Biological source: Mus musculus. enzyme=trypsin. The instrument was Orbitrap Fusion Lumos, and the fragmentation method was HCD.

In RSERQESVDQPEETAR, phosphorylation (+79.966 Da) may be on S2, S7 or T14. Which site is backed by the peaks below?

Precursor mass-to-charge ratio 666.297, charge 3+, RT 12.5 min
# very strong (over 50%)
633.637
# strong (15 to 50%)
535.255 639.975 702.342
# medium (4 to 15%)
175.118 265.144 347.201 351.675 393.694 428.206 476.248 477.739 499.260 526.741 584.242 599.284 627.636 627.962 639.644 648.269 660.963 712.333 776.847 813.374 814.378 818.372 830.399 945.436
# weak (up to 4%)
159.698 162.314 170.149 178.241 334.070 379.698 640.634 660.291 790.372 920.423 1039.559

The observation of b4++ at 265.144 and b6++ at 393.694 is consistent with S7 and inconsistent with S2. The signal assigned to b10++ at 648.269, y6 at 702.342 and y7 at 830.399 is compatible with S7 and not with T14. Site assignment: S7 (RSERQES[Phospho]VDQPEETAR).

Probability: 95%
Peaks accounted for: 175.118 -> y1; 265.144 -> b4++; 347.201 -> y3; 351.675 -> y6++; 393.694 -> b6++; 428.206 -> b7-H3PO4++; 476.248 -> y4; 477.739 -> b8-H3PO4++; 535.255 -> b9-H3PO4++; 584.242 -> b9++; 599.284 -> b10-H3PO4++; 633.637 -> parent-H3PO4+++; 648.269 -> b10++; 660.291 -> parent-H2O+++; 702.342 -> y6; 712.333 -> b12-H3PO4++; 776.847 -> b13-H3PO4++; 813.374 -> y7-NH3; 830.399 -> y7; 945.436 -> y8